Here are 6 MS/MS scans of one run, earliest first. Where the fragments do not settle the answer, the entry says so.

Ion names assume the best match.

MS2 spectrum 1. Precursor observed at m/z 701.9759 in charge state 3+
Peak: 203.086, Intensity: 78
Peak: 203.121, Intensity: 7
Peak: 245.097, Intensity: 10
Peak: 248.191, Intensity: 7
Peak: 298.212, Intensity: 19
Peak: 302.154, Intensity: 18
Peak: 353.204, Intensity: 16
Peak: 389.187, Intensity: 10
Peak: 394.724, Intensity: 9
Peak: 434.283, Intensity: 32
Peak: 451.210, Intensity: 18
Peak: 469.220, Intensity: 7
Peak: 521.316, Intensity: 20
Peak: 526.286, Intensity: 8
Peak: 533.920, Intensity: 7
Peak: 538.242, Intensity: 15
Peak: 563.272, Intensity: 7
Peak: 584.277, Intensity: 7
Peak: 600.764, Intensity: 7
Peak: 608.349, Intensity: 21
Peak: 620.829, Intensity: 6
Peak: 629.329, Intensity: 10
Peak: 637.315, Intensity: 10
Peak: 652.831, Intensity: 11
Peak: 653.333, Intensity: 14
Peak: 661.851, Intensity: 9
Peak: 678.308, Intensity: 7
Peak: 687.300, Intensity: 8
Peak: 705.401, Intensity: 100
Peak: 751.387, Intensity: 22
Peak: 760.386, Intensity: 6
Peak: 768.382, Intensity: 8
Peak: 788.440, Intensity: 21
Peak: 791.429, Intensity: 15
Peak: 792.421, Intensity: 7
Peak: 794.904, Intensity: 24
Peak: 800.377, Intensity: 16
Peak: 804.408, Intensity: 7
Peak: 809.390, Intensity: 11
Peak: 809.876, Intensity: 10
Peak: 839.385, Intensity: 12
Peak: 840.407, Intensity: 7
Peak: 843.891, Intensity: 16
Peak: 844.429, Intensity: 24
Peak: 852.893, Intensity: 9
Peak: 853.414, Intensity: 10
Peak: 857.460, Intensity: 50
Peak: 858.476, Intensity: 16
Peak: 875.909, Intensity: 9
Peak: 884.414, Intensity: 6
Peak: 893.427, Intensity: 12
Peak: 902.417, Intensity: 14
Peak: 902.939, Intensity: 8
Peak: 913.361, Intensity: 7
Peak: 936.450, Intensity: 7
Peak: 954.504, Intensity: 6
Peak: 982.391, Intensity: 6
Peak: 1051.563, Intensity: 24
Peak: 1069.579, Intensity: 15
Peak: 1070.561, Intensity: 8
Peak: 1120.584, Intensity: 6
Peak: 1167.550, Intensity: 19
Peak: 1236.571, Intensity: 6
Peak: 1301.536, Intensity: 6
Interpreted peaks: 434.283 (y(4)); 521.316 (y(5)); 608.349 (y(6)); 705.401 (y(7)); 353.204 (y(7)²⁺); 1167.550 (y(11)); 584.277 (y(11)²⁺); 203.086 (b(2)); 302.154 (b(3)); 389.187 (b(4)); 788.440 (y(8)-H3PO4); 394.724 (y(8)-H3PO4²⁺); 1069.579 (y(11)-H3PO4); 1236.571 (y(12)-H3PO4); 809.390 (y(15)-H3PO4²⁺); 852.893 (y(16)-H3PO4²⁺); 839.385 (b(8)-H3PO4); 936.450 (b(9)-H3PO4); 1301.536 (b(12)-H3PO4); 469.220 (int SPFH)
Suggested sequence: AMVSPFHS[+79.9663]PPST[+79.9663]PSSPGVR[+6.0201] 0.90; or AMVSPFHS[+79.9663]PPS[+79.9663]TPSSPGVR[+6.0201] 0.05
Precursor error: +3.1 ppm | Intensity explained: 45% | Cleavages seen: 8 of 18

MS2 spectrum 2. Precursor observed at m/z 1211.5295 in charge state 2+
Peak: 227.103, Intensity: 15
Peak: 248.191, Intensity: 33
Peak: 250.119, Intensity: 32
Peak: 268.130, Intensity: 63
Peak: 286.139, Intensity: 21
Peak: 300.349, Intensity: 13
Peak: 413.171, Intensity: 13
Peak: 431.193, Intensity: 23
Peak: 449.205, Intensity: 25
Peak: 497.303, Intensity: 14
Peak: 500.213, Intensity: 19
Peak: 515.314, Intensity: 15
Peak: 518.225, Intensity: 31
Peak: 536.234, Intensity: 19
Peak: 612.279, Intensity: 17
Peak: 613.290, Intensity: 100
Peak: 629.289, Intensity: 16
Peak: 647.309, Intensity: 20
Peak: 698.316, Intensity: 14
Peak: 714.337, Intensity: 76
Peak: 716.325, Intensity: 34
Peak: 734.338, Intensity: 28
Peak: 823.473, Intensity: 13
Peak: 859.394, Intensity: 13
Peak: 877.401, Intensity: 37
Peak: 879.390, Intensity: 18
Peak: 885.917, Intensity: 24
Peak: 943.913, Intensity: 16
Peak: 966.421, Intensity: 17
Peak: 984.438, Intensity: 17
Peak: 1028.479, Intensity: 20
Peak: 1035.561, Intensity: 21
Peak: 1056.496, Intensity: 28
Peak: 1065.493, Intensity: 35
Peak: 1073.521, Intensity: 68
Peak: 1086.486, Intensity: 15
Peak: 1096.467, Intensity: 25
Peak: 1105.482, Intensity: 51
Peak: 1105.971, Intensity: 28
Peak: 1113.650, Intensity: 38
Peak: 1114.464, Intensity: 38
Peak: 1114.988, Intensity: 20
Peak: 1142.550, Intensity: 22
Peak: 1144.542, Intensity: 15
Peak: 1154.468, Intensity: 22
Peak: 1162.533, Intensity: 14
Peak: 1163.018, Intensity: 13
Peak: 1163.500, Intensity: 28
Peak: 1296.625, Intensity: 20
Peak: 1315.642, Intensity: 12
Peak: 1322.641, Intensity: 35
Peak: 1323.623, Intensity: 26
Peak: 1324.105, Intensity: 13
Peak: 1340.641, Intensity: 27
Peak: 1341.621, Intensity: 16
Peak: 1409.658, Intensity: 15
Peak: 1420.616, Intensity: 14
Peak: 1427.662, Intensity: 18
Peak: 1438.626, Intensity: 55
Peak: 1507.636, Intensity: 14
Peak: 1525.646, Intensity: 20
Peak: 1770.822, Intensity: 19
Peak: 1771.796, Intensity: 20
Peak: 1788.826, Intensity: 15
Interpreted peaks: 248.191 (y(2)); 613.290 (y(5)); 714.337 (y(6)); 877.401 (y(7)); 1073.521 (y(9)); 1438.626 (y(12)); 1525.646 (y(13)); 943.913 (y(16)²⁺); 1086.486 (y(19)²⁺); 449.205 (b(4)); 536.234 (b(5)); 734.338 (b(7)); 984.438 (b(9)); 515.314 (y(5)-H3PO4); 859.394 (y(7)-H2O); 1056.496 (y(9)-NH3); 1142.550 (y(10)-H3PO4); 1340.641 (y(12)-H3PO4); 1420.616 (y(12)-H2O); 1427.662 (y(13)-H3PO4); 1507.636 (y(13)-H2O); 1788.826 (y(16)-H3PO4); 431.193 (b(4)-H2O); 518.225 (b(5)-H2O); 716.325 (b(7)-H2O); 879.390 (b(8)-H2O); 966.421 (b(9)-H2O); 1162.533 (parent-H3PO4²⁺); 268.130 (int SPT-H2O); 286.139 (int SPT)
Suggested sequence: YSPTSPTYSPTS[+79.9663]PVYTPTS[+79.9663]PK[+4.0251] 0.90; or YSPTSPTYSPTS[+79.9663]PVYTPT[+79.9663]SPK[+4.0251] 0.10
Precursor error: +3.2 ppm | Intensity explained: 55% | Cleavages seen: 11 of 20

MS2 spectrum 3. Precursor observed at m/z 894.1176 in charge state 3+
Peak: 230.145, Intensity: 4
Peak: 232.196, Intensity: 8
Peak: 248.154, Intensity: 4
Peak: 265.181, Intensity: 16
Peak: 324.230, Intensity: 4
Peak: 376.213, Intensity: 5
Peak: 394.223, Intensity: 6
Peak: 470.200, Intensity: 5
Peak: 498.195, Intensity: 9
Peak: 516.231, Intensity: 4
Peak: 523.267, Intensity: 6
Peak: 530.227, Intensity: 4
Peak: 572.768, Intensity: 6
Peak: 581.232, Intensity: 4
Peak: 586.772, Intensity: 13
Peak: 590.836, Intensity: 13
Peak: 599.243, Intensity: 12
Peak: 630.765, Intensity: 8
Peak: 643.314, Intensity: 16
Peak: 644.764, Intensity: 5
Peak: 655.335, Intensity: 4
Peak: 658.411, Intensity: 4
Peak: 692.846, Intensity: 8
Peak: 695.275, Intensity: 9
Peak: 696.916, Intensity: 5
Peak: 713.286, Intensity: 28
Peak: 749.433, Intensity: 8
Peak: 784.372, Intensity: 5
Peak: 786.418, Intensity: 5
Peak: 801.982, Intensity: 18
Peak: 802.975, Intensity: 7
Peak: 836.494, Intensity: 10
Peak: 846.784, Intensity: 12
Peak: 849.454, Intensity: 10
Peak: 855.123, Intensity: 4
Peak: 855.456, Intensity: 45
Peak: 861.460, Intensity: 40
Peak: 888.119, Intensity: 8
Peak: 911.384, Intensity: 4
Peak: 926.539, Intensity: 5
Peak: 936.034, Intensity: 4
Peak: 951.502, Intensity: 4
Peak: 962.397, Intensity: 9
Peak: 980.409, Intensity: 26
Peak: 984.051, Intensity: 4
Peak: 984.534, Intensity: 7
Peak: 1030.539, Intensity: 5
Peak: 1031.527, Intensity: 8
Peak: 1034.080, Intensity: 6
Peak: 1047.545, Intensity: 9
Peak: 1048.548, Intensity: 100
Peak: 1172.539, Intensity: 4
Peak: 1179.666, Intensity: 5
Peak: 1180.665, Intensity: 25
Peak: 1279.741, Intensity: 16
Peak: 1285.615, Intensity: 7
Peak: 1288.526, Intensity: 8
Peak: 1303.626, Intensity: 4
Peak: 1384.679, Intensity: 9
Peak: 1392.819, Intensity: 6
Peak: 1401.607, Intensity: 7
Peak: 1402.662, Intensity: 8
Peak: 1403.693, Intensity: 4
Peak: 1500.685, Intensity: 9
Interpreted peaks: 265.181 (y(2)); 394.223 (y(3)); 523.267 (y(4)); 749.433 (y(6)); 951.502 (y(8)); 1048.548 (y(9)); 1180.665 (y(10)); 590.836 (y(10)²⁺); 1279.741 (y(11)); 1392.819 (y(12)); 696.916 (y(12)²⁺); 801.982 (y(14)²⁺); 984.534 (y(17)²⁺); 498.195 (b(5)); 599.243 (b(6)); 713.286 (b(7)); 911.384 (b(9)); 1288.526 (b(12)); 644.764 (b(12)²⁺); 1401.607 (b(13)); 1500.685 (b(14)); 248.154 (y(2)-NH3); 376.213 (y(3)-H2O); 1030.539 (y(9)-H2O); 1031.527 (y(9)-NH3); 836.494 (y(15)-H3PO4²⁺); 581.232 (b(6)-H2O); 695.275 (b(7)-H2O); 980.409 (b(10)-H3PO4); 1303.626 (b(13)-H3PO4); 470.200 (a(5)); 861.460 (parent-H3PO4³⁺); 888.119 (parent-H2O³⁺); 232.196 (int VK[+4.0251]); 324.230 (int PLL); 655.335 (int PSDLLE)
Suggested sequence: TGSDHTNPTS[+79.9663]PLLVK[+4.0251]PSDLLEENK[+4.0251] 0.99
Precursor error: +2.4 ppm | Intensity explained: 67% | Cleavages seen: 14 of 23

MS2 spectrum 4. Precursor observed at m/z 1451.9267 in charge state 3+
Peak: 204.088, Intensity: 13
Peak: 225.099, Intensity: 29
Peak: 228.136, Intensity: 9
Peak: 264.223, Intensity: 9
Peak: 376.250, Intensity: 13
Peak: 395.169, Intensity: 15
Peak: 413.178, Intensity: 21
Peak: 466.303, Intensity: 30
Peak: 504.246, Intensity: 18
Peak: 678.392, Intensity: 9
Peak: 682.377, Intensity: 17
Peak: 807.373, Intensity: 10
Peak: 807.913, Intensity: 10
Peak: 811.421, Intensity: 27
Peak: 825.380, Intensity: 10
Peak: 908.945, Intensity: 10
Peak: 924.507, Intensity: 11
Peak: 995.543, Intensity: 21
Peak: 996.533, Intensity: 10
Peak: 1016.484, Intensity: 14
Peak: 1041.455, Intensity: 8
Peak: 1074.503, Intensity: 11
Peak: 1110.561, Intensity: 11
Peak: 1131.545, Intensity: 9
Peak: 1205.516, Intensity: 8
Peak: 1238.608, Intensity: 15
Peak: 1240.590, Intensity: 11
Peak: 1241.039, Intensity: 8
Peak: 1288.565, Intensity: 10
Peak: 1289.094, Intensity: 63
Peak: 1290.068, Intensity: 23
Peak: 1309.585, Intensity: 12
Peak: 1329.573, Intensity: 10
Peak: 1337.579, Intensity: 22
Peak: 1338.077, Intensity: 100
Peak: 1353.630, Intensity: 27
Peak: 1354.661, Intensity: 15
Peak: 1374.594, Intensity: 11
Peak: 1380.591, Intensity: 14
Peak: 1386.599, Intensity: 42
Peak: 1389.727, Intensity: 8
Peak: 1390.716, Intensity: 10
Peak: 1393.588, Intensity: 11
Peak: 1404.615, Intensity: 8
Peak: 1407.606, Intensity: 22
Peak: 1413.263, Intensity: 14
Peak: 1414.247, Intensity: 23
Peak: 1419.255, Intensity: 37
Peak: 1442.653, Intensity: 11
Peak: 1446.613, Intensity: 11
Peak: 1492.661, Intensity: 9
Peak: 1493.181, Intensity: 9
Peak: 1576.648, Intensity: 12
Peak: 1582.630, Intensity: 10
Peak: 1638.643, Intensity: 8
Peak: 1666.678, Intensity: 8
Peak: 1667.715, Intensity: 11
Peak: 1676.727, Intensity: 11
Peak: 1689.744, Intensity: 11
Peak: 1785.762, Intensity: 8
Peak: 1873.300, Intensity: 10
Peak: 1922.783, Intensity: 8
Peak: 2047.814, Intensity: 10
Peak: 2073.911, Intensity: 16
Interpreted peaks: 264.223 (y(2)); 466.303 (y(4)); 682.377 (y(6)); 811.421 (y(7)); 924.507 (y(8)); 995.543 (y(9)); 1110.561 (y(10)); 1238.608 (y(11)); 807.913 (y(14)²⁺); 1922.783 (y(32)²⁺); 225.099 (b(2)); 413.178 (b(4)); 825.380 (b(8)); 1041.455 (b(10)); 1576.648 (b(14)); 1689.744 (b(15)); 2047.814 (b(18)); 395.169 (b(4)-H2O); 807.373 (b(8)-H2O); 1785.762 (b(16)-H2O); 1419.255 (parent-H3PO4³⁺)
Suggested sequence: HSTSPSLDSEYNEELNEDDS[+79.9663]QS[+79.9663]DEK[+4.0251]DQDAIETDAMIK[+4.0251] 0.80; or HSTSPSLDS[+79.9663]EY[+79.9663]NEELNEDDSQSDEK[+4.0251]DQDAIETDAMIK[+4.0251] 0.10

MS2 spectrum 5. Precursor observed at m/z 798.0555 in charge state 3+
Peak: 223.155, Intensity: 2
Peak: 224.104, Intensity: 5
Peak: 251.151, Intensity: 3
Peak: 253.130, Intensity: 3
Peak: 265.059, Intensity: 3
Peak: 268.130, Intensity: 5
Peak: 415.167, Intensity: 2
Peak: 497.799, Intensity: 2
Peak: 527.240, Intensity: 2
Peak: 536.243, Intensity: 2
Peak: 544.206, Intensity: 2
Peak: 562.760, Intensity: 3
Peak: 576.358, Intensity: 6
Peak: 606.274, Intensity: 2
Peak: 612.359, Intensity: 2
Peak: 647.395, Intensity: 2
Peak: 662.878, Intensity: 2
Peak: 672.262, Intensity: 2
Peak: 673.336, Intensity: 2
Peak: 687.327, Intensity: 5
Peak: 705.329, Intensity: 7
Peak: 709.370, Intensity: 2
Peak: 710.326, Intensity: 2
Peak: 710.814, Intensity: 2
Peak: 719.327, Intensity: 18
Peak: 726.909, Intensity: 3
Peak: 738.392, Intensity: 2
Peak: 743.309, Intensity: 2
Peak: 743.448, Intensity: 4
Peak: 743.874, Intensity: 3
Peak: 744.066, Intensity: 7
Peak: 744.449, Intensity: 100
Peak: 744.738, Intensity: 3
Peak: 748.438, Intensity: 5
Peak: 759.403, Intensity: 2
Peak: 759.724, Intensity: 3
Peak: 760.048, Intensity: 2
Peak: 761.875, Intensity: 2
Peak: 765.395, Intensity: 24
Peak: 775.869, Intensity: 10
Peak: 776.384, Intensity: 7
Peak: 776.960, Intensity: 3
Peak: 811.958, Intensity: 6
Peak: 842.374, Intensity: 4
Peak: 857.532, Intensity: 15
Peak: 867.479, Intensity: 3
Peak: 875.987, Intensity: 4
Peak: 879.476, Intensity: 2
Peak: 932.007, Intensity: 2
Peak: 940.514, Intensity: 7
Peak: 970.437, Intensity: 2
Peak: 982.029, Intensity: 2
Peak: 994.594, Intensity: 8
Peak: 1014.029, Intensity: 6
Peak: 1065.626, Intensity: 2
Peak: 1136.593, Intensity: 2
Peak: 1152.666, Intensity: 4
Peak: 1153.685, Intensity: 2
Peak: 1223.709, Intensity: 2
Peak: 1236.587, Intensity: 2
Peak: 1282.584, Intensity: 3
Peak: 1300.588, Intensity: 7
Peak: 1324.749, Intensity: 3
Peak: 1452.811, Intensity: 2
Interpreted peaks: 576.358 (y(6)); 647.395 (y(7)); 744.449 (y(8)); 857.532 (y(9)); 994.594 (y(10)); 497.799 (y(10)²⁺); 1065.626 (y(11)); 1152.666 (y(12)); 1223.709 (y(13)); 612.359 (y(13)²⁺); 1324.749 (y(14)); 662.878 (y(14)²⁺); 1452.811 (y(15)); 726.909 (y(15)²⁺); 811.958 (y(17)²⁺); 875.987 (y(18)²⁺); 940.514 (y(19)²⁺); 1014.029 (y(20)²⁺); 265.059 (b(2)); 867.479 (y(18)-NH3²⁺); 932.007 (y(19)-NH3²⁺); 982.029 (y(20)-CH4SO²⁺); 268.130 (b(3)-H3PO4); 415.167 (b(4)-H3PO4); 544.206 (b(5)-H3PO4); 672.262 (b(6)-H3PO4); 743.309 (b(7)-H3PO4); 842.374 (b(8)-H3PO4); 970.437 (b(9)-H3PO4); 1300.588 (b(13)-H3PO4); 719.327 (b(14)-H3PO4²⁺); 775.869 (b(15)-H3PO4²⁺); 765.395 (parent-H3PO4³⁺); 223.155 (int HL-CO); 251.151 (int HL)
Suggested sequence: S[+79.9663]PTM[+15.9949]EQAVQTASAHLPAPAAVGR[+6.0201] 0.95
Precursor error: +4.1 ppm | Intensity explained: 75% | Cleavages seen: 15 of 22

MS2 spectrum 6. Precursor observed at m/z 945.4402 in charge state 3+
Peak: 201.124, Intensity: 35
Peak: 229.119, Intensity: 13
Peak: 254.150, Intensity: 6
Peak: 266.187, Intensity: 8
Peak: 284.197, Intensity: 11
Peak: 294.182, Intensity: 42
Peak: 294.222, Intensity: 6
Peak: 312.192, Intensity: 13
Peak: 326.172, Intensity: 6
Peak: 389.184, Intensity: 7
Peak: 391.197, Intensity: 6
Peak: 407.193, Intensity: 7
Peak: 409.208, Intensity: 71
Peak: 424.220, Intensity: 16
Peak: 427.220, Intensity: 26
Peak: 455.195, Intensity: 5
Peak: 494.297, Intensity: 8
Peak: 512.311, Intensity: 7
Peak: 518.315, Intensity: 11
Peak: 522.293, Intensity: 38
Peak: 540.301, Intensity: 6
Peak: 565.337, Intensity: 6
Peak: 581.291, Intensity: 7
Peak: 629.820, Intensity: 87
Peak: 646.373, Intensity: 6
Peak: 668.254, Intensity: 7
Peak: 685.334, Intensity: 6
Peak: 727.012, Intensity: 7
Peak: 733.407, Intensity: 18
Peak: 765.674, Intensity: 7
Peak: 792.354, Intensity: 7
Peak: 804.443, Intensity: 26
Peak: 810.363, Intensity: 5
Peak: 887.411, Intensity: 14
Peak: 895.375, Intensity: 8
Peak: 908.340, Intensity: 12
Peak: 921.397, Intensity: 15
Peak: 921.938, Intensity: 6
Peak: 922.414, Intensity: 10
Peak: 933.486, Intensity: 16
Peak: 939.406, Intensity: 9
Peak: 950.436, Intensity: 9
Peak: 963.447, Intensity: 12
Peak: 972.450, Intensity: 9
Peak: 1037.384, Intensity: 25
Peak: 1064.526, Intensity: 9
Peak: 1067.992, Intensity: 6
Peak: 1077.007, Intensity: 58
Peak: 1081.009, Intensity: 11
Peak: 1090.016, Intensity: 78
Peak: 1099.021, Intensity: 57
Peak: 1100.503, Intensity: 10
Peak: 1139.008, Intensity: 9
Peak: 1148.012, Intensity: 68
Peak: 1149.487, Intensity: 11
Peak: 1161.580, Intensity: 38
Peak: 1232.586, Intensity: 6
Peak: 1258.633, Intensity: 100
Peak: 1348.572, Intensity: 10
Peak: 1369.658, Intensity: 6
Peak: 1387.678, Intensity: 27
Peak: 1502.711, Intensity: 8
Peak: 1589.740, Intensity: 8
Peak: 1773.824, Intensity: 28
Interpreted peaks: 294.222 (y(2)); 518.315 (y(4)); 646.373 (y(5)); 733.407 (y(6)); 804.443 (y(7)); 933.486 (y(8)); 1064.526 (y(9)); 1161.580 (y(10)); 581.291 (y(10)²⁺); 1258.633 (y(11)); 629.820 (y(11)²⁺); 1387.678 (y(12)); 1502.711 (y(13)); 1589.740 (y(14)); 1773.824 (y(16)); 887.411 (y(16)²⁺); 1148.012 (y(21)²⁺); 229.119 (b(2)); 326.172 (b(3)); 427.220 (b(4)); 540.301 (b(5)); 1369.658 (y(12)-H2O); 685.334 (y(12)-H2O²⁺); 972.450 (y(18)-H3PO4²⁺); 1099.021 (y(21)-H3PO4²⁺); 1139.008 (y(21)-H2O²⁺); 409.208 (b(4)-H2O); 522.293 (b(5)-H2O); 201.124 (a(2)); 512.311 (a(5)); 254.150 (int PGV); 294.182 (int LPT-H2O); 312.192 (int LPT); 455.195 (int EPPM); 565.337 (int PTIPGV)
Suggested sequence: DLPTIPGVTS[+79.9663]PSSDEPPMEASQSHLR[+6.0201] 0.95
Precursor error: +1.8 ppm | Intensity explained: 68% | Cleavages seen: 17 of 25

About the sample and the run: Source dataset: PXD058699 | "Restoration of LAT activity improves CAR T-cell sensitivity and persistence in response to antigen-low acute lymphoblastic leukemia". The sample is from Homo sapiens. The sample: strain: Jurkat (CD22BBz CAR clone) co-incubated with NALM6; material: cells; time: 15 min co-incubation; extract: phosphopeptides (TiO2 and Fe-NTA enrichment); fraction: high pH fraction 11. The proteins were cleaved with trypsin. Precursors were fragmented using HCD; instrument: Q Exactive HF-X.